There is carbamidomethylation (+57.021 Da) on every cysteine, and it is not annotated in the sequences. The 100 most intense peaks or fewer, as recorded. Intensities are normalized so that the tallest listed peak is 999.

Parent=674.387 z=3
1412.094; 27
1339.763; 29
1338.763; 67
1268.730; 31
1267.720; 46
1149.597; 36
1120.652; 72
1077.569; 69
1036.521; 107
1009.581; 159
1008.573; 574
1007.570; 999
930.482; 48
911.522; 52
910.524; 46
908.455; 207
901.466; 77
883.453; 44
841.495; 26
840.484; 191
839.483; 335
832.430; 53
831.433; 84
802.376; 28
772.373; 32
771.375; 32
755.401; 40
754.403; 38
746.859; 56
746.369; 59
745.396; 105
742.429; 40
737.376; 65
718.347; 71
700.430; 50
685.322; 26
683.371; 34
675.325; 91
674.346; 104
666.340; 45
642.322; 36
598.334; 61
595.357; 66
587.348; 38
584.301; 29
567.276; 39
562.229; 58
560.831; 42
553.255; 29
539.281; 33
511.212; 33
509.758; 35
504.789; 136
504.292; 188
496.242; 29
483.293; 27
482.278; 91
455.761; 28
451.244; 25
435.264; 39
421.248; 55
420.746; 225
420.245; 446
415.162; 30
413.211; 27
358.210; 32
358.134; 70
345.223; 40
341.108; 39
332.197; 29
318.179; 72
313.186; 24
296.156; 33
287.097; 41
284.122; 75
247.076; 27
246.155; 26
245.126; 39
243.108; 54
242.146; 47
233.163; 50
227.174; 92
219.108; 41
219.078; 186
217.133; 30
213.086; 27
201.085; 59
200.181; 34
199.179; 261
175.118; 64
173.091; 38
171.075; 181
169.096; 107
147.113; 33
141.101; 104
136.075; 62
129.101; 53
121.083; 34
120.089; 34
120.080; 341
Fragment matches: imm(F) = 120.08, imm(F) isotope = 121.08, internal-PA-CO = 141.10, internal-PA = 169.10, y1 = 175.12, a2 = 199.18, a2 isotope = 200.18, internal-PF-CO = 217.13, b2 = 227.17, internal-AVA = 242.15, internal-NGA = 243.11, internal-PF = 245.13, internal-DNG = 287.10, internal-VAF = 318.18, internal-AFI = 332.20, y3 = 345.22, internal-DNGA = 358.13, internal-FIP = 358.21, y7++ = 420.25, y7++ isotope = 420.75, y7++ 2nd isotope = 421.25, y8++ = 455.76, y4 = 482.28, b5-NH3 = 496.24, y9++ = 504.29, y9++ isotope = 504.79, y10++ = 560.83, b6-NH3 = 567.28, b6 = 584.30, y5 = 595.36, b7-NH3 = 666.34, b7 = 683.37, b8-NH3 = 737.38, y6 = 742.43, b8 = 754.40, y7 = 839.48, y7 isotope = 840.48, y7 2nd isotope = 841.50, b9-H2O = 883.45, b9 = 901.47, y8 = 910.52, y8 isotope = 911.52, y9 = 1007.57, y9 isotope = 1008.57, y9 2nd isotope = 1009.58, y10 = 1120.65, y11 = 1267.72, y11 isotope = 1268.73, y12 = 1338.76, y12 isotope = 1339.76
Peptide candidates:
1) LLDNGAVAFIPAPFIHAVR, fairly high, 90%
PTMs: none; Elemental formula: C96H149N25O23; Calculated monoisotopic mass: 2020.1258 Da; Matched intensity: 68%
Probably co-isolated: EALQYFYFLR (2+), giving b2 = 201.09, y4 = 598.33, y5 = 745.40, y6 = 908.46, y7 = 1036.52, y8 = 1149.60

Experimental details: For digestion, trypsin was used. Instrument: Orbitrap Exploris 480; fragmentation: HCD.